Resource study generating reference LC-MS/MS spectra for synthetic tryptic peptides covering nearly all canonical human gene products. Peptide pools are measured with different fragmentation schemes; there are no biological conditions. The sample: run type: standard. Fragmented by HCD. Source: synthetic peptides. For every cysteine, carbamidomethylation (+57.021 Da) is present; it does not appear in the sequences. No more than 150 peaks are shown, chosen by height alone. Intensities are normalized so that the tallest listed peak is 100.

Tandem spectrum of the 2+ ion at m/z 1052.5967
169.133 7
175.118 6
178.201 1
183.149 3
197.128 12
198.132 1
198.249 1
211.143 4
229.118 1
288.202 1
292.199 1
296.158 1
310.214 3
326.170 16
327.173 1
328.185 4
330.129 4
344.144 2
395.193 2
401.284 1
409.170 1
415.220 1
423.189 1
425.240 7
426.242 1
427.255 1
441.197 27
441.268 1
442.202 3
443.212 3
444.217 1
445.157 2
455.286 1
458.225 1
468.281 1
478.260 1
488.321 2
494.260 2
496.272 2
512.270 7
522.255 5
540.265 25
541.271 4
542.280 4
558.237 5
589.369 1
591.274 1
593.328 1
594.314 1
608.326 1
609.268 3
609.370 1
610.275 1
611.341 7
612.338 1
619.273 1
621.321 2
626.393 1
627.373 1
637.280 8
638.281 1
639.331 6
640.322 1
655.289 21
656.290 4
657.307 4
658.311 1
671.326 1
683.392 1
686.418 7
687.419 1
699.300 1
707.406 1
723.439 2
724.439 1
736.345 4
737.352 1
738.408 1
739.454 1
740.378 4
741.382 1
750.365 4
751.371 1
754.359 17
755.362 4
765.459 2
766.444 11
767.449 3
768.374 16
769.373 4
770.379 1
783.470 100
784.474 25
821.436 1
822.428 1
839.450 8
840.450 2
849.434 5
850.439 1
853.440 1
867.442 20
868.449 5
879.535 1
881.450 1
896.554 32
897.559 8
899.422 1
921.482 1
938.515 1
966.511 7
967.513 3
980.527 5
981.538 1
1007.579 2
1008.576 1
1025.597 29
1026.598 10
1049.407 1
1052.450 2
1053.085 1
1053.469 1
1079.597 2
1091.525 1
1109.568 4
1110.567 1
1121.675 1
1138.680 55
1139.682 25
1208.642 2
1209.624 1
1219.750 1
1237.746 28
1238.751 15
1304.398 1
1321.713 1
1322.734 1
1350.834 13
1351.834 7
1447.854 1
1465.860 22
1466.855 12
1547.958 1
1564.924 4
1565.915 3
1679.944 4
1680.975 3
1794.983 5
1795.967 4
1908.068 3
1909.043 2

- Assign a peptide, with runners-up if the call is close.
  #1 VPLDDVDLVLELPPTSILR (confidence 0.99)

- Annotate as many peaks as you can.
  169.13  a2
175.12  y1
183.15  PL-CO internal
197.13  b2
198.13  b2 iso1
211.14  PL internal
229.12  LD internal
288.20  y2
292.20  b3-H2O
296.16  PPT internal
310.21  b3
326.17  PLD internal
327.17  PLD internal iso1
328.19  VDL internal
330.13  DDV internal
344.14  LDD internal
401.28  y3
425.24  b4
426.24  b4 iso1
427.26  VDLV internal
441.20  PLDD internal
441.27  DLVL internal
442.20  PLDD internal iso1
443.21  LDDV internal
444.22  LDDV internal iso1
445.16  DDVD internal
455.29  LVLE internal
488.32  y4
496.27  PPTSI internal
512.27  a5
522.26  b5-H2O
540.27  b5
541.27  b5 iso1
589.37  y5
611.34  a6
621.32  b6-H2O
639.33  b6
655.29  PLDDVD internal
656.29  PLDDVD internal iso1
686.42  y6
687.42  y6 iso1
736.35  b7-H2O
737.35  b7-H2O iso1
754.36  b7
755.36  b7 iso1
765.46  y7-H2O
766.44  y7-NH3
767.45  y7-NH3 iso1
783.47  y7
784.47  y7 iso1
839.45  a8
840.45  a8 iso1
849.43  b8-H2O
850.44  b8-H2O iso1
867.44  b8
868.45  b8 iso1
879.54  y8-NH3
896.55  y8
897.56  y8 iso1
938.52  a9
966.51  b9
967.51  b9 iso1
1007.58  y9-H2O
1008.58  y9-H2O iso1
1025.60  y9
1026.60  y9 iso1
1079.60  b10
1138.68  y10
1139.68  y10 iso1
1208.64  b11
1237.75  y11
1238.75  y11 iso1
1321.71  b12
1350.83  y12
1351.83  y12 iso1
1447.85  y13-H2O
1465.86  y13
1466.86  y13 iso1
1564.92  y14
1565.92  y14 iso1
1679.94  y15
1794.98  y16
1908.07  y17

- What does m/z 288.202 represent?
  The identity of the m/z 288.202 peak is y2: the last 2 residues (LR), charge 1+.